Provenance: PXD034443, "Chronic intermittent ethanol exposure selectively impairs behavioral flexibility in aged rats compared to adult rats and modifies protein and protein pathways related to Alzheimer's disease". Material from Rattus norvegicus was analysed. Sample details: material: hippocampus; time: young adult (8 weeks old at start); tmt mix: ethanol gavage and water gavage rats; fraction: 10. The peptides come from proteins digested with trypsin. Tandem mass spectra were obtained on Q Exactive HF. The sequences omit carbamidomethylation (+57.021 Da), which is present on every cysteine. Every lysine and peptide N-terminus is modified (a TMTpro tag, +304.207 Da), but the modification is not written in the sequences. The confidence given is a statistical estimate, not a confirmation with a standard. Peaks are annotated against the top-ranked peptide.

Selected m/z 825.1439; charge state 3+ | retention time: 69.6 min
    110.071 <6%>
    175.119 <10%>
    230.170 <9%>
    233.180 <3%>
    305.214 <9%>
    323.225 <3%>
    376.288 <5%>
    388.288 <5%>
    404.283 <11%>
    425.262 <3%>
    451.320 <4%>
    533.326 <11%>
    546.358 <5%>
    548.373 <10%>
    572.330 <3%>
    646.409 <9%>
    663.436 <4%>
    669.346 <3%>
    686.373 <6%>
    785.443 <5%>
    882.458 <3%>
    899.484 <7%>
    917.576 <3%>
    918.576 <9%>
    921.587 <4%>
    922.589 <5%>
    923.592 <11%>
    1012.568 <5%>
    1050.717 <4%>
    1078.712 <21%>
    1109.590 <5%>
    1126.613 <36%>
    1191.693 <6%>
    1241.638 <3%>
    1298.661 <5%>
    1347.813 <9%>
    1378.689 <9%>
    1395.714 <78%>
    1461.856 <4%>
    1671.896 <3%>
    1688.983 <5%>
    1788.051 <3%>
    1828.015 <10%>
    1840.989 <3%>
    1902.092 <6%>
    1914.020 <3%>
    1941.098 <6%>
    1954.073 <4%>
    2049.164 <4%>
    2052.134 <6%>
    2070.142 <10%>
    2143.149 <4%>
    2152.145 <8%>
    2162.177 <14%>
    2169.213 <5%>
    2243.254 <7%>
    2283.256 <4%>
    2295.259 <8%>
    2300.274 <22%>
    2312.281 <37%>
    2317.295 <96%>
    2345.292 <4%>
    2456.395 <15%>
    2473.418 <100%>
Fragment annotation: 110.07: immonium H; 175.12: y1+; 305.21: intact tag; 376.29: a1+; 404.28: b1+; 425.26: y3+; 533.33: b2+; 572.33: y4+; 646.41: b3+; 669.35: y5-NH3+; 686.37: y5+; 785.44: y6+; 882.46: y7-NH3+; 899.48: y7+; 1012.57: y8+; 1050.72: a4+; 1078.71: b4+; 1109.59: y9-NH3+; 1126.61: y9+; 1241.64: y10+; 1298.66: y11+; 1347.81: b7+; 1378.69: y12-NH3+; 1395.71: y12+; 1461.86: b8+; 1688.98: b10+; 1788.05: b11+; 1828.02: y13+; 1902.09: b12+; 1941.10: y14+; 2049.16: b13+; 2052.13: y15-H2O+; 2070.14: y15+; 2169.21: b14-NH3+; 2473.42: precursor+
Candidate sequences:
- VELKPGDNLNVNFHLR (confidence 99%)
Modified residues: only the fixed ones
Calculated monoisotopic mass: 2472.4098 Da
Matched intensity: 58%
Backbone bonds with an ion: 14 of 15
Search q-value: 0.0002
Source protein: Complement C3 (C3, P01026)
Organism: Rattus norvegicus
Neutral mass: 2472.410 Da
Residues the ladder does not order: H14-L15